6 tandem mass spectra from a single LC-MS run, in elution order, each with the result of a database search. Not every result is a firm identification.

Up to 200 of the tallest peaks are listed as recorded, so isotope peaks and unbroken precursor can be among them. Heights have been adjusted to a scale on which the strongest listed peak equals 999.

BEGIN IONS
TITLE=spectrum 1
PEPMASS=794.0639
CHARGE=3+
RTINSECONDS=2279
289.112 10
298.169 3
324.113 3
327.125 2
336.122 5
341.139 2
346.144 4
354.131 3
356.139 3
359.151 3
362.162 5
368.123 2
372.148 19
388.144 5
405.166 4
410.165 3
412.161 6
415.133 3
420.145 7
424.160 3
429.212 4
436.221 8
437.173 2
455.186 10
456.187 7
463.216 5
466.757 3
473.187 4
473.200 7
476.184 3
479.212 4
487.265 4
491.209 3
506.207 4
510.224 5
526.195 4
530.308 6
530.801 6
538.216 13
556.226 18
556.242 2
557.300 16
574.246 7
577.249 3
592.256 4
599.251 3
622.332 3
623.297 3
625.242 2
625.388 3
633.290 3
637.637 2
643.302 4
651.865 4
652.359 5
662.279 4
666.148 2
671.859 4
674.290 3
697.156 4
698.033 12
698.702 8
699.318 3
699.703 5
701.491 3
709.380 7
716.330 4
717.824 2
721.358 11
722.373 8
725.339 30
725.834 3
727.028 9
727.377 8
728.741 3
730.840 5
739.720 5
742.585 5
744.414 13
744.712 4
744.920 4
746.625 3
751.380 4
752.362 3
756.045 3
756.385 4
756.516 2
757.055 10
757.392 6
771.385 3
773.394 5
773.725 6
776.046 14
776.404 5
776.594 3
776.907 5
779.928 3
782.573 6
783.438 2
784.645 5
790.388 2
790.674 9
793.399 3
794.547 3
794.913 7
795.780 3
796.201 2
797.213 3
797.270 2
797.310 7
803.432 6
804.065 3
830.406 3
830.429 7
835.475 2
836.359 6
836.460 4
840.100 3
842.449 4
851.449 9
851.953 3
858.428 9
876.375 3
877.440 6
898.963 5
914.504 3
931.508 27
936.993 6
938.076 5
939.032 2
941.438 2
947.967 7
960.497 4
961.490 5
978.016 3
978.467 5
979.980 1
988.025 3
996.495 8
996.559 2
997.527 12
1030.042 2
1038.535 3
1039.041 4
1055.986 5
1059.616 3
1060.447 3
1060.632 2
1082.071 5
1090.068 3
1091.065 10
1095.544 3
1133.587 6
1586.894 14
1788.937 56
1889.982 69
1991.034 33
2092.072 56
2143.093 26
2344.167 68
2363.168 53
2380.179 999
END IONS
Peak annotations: no ion series assigned
Putative IDs: unassigned

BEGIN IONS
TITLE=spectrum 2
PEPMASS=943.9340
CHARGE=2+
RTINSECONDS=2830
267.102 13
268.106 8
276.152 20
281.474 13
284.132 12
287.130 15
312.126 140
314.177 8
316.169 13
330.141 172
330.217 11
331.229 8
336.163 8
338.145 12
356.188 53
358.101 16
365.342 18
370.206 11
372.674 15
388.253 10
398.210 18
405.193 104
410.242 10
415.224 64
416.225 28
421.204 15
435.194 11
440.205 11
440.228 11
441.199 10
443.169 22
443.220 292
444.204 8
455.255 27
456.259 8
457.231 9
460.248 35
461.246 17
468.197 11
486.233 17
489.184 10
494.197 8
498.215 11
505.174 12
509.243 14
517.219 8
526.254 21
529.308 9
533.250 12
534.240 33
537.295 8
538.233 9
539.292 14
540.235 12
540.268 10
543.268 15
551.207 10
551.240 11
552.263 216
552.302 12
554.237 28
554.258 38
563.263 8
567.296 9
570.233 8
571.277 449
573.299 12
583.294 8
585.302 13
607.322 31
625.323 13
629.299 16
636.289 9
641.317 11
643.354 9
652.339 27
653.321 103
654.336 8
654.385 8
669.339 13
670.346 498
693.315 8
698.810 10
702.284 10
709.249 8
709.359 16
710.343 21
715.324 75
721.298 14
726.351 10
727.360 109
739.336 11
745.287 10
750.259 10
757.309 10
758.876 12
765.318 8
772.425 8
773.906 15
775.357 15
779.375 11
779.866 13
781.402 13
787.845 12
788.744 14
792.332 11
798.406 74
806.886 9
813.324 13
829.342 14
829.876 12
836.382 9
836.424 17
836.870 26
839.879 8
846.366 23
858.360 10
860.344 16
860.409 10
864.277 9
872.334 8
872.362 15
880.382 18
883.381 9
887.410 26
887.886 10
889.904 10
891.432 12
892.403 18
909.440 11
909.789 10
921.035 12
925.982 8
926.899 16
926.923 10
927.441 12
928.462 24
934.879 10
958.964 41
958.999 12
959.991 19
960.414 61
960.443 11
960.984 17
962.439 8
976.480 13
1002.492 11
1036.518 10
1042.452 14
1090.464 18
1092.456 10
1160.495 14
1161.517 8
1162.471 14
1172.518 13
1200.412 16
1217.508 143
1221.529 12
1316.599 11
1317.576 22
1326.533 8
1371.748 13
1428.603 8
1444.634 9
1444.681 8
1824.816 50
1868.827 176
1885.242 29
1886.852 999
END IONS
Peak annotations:
- y2, 276.152
- b3-H2O, 312.126
- b3, 330.141
- int. NIQ, 356.188
- y3, 405.193
- a4, 415.224
- a4 isotope, 416.225
- b4, 443.220
- int. NIQV, 455.255
- int. NIQV isotope, 456.259
- y4, 552.263
- b5-NH3, 554.258
- b5, 571.277
- b6-H2O, 652.339
- b6-NH3, 653.321
- b6, 670.346
- b7-H2O, 709.359
- b7-NH3, 710.343
- y5, 715.324
- b7, 727.360
- y13 2+, 779.375
- b8, 798.406
- y6-NH3, 829.342
- y14 2+, 836.382
- y6, 846.366
- b9-H2O, 909.440
- b9, 927.441
- y7, 960.414
- y9, 1160.495
- b11, 1172.518
- y10, 1217.508
- b12-H2O, 1317.576
- y12, 1444.634
- precursor, 1886.852
Putative IDs:
  [Carbamidomethyl]-GTNIQVGAENMYFEEK | 75%

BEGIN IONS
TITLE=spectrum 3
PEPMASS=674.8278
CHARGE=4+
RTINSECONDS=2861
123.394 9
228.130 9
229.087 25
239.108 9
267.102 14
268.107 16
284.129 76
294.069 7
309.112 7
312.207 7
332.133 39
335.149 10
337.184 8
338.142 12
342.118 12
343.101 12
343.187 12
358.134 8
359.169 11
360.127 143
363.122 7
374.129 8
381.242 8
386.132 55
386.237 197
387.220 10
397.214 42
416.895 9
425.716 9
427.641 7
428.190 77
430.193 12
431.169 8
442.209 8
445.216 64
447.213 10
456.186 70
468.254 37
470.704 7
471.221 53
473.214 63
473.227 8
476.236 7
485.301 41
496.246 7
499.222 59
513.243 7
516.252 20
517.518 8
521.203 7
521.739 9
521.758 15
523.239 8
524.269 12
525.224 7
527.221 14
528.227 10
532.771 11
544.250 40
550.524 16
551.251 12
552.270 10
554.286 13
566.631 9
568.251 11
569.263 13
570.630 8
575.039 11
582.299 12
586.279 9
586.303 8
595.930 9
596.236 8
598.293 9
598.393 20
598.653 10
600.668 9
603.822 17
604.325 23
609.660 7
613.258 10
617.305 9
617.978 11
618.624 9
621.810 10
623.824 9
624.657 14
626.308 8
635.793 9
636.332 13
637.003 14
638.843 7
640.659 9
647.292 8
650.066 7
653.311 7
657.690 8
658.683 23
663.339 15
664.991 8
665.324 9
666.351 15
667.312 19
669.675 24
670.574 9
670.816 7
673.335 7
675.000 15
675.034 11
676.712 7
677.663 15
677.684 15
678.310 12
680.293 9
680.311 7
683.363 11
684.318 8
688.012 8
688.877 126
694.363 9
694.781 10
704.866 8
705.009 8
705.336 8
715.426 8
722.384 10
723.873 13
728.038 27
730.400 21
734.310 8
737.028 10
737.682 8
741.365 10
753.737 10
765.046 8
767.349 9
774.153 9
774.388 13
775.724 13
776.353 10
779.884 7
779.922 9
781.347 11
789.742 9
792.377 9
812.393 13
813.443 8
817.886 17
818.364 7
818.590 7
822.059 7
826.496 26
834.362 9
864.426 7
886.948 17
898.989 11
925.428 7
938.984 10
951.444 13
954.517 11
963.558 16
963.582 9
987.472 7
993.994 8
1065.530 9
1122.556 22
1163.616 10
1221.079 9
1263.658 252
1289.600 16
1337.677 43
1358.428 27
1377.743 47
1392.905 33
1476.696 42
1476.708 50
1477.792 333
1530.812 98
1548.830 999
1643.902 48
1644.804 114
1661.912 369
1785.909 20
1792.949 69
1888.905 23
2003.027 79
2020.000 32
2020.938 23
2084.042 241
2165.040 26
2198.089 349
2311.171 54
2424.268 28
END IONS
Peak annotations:
- b3, 386.132
- a4, 471.221
- y7-H2O 2+, 496.246
- b4, 499.222
- b5-NH3, 596.236
- b5, 613.258
- y9-H2O 2+, 617.305
- y15 3+, 624.657
- y9 2+, 626.308
- precursor-NH3 4+, 670.574
- y12 2+, 774.388
- y14 2+, 886.948
- y16 2+, 993.994
- y8, 1122.556
- y11, 1476.708
- y13, 1644.804
- y17, 2084.042
- y18, 2198.089
- y19, 2311.171
- y20, 2424.268
Putative IDs:
  C[Pyro-carbamidomethyl]ELINPDVKPAPQELQDKHYYR | 40%

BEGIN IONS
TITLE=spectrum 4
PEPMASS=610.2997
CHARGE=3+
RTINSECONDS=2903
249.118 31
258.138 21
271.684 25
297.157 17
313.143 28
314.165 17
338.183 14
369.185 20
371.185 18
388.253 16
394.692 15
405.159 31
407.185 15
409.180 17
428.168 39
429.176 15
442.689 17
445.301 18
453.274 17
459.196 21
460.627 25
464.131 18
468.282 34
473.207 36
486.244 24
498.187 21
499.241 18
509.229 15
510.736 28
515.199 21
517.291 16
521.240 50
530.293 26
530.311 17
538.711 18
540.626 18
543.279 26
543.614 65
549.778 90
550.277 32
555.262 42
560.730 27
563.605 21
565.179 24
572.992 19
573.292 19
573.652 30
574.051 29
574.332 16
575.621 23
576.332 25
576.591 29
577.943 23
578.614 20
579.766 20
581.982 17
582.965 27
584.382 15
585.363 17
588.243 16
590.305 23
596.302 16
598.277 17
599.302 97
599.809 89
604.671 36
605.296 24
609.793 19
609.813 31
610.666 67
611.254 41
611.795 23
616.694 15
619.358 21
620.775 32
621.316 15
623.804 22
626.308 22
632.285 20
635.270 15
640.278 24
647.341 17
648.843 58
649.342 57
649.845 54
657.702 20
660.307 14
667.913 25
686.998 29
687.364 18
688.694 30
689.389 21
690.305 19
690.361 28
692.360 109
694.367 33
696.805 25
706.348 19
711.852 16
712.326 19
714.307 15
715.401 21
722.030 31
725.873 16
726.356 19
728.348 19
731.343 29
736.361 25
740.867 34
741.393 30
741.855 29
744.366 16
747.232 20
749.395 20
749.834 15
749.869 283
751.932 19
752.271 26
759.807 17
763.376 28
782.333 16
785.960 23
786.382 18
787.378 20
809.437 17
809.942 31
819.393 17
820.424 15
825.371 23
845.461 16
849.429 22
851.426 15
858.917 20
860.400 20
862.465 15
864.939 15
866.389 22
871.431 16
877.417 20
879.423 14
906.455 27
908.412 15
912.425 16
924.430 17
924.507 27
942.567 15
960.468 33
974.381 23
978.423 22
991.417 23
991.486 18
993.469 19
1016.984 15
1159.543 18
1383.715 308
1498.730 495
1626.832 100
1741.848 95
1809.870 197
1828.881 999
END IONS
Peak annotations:
- b3-H2O, 313.143
- y3-H2O, 369.185
- b4-H2O, 428.168
- b5-H2O, 515.199
- y8 2+, 549.778
- y8 2+ isotope, 550.277
- y9-H2O 2+, 590.305
- y9 2+, 599.302
- y9 2+ isotope, 599.809
- b6, 632.285
- y10 2+, 648.843
- y10 2+ isotope, 649.342
- y10 2+ 2nd isotope, 649.845
- y5, 690.361
- y11 2+, 692.360
- b7, 731.343
- y12-H2O 2+, 740.867
- y12 2+, 749.869
- y6-H2O, 786.382
- y6-NH3, 787.378
- b14-NH3 2+, 819.393
- b8-H2O, 860.400
- y14 2+, 871.431
- y11, 1383.715
- y12, 1498.730
- y13, 1626.832
- y14, 1741.848
- precursor, 1828.881
Putative IDs:
  SDKDSVVFFNFRPDR | 99%

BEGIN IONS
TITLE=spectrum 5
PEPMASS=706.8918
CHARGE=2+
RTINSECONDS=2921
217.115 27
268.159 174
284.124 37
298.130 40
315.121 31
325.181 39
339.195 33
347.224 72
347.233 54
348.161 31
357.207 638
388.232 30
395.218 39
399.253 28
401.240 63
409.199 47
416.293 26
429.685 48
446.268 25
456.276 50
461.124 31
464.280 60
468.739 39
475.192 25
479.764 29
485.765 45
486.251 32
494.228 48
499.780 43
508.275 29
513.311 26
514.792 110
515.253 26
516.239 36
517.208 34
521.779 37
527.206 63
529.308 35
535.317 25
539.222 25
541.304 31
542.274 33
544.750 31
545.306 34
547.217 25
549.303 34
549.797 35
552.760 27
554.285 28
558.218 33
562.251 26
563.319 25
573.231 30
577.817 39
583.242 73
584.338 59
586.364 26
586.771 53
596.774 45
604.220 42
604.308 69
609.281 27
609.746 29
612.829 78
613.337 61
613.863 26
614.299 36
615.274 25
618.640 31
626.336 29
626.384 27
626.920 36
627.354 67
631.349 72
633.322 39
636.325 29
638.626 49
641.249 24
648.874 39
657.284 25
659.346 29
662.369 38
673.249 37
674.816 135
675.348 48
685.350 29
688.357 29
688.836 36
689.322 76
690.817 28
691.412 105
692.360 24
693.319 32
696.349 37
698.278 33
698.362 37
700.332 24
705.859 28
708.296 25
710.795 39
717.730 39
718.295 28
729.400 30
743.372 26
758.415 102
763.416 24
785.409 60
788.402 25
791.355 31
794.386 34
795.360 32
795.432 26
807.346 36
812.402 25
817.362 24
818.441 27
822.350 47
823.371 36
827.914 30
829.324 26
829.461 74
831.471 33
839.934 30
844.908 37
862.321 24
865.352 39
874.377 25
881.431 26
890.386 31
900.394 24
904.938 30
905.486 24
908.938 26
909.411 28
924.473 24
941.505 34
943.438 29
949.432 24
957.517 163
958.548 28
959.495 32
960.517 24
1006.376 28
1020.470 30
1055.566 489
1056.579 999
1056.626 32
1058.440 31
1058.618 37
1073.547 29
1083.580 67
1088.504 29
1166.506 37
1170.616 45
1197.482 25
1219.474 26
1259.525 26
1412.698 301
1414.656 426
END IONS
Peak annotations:
- b3-H2O, 348.161
- y4, 357.207
- y5, 456.276
- int. PPVVA, 464.280
- int. PPVVAA, 535.317
- b5-H2O, 542.274
- y7, 584.338
- a6, 631.349
- b6, 659.346
- b14 2+, 662.369
- b7, 758.415
- b8, 829.461
- b10, 957.517
- b11, 1056.579
Putative IDs:
  LDHPPVVAAGVPVAA | 70%

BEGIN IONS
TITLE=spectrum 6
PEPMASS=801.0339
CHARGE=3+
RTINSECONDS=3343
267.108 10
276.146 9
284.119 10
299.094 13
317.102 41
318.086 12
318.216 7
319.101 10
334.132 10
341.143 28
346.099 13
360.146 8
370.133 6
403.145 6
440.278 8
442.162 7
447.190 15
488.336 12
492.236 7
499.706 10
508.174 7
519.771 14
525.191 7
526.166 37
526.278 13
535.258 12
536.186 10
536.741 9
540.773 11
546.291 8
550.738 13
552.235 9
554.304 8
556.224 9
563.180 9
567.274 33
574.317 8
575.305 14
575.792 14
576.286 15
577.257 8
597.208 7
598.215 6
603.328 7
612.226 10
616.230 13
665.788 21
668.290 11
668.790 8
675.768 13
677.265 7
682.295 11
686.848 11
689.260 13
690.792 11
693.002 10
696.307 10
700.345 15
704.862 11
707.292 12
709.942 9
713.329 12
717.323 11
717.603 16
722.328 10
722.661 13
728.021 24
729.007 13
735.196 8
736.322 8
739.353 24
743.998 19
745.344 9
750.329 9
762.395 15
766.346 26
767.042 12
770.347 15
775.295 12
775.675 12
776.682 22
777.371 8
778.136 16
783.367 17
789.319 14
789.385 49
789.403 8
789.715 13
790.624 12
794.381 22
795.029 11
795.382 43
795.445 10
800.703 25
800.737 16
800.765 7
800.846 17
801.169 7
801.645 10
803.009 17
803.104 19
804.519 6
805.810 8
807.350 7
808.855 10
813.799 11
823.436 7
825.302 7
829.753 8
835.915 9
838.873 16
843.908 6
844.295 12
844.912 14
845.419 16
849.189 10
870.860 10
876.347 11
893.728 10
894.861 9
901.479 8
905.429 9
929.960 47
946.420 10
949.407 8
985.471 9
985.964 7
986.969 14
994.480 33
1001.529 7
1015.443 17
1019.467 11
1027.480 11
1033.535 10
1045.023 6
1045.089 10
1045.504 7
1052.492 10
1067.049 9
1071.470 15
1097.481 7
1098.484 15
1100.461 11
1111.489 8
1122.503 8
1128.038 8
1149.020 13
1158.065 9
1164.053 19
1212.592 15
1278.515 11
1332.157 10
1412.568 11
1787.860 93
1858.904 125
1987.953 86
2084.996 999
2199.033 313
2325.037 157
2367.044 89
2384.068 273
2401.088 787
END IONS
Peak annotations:
- b3-H2O, 299.094
- b3, 317.102
- int. NPE, 341.143
- b5-H2O, 525.191
- y9 2+, 540.773
- b6-NH3, 597.208
- y5, 603.328
- y12 2+, 704.862
- y13 2+, 762.395
- y7, 789.385
- precursor-H2O 3+, 795.029
- y14 2+, 843.908
- y16 2+, 929.960
- y17-H2O 2+, 985.471
- y17 2+, 994.480
- y20-NH3 2+, 1149.020
- y15, 1787.860
- y16, 1858.904
- y17, 1987.953
- y18, 2084.996
- y19, 2199.033
- precursor, 2401.088
Putative IDs:
  SDNPEATYDTLNKYGEDLVEK | 90%

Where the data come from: Protein cleavage by trypsin.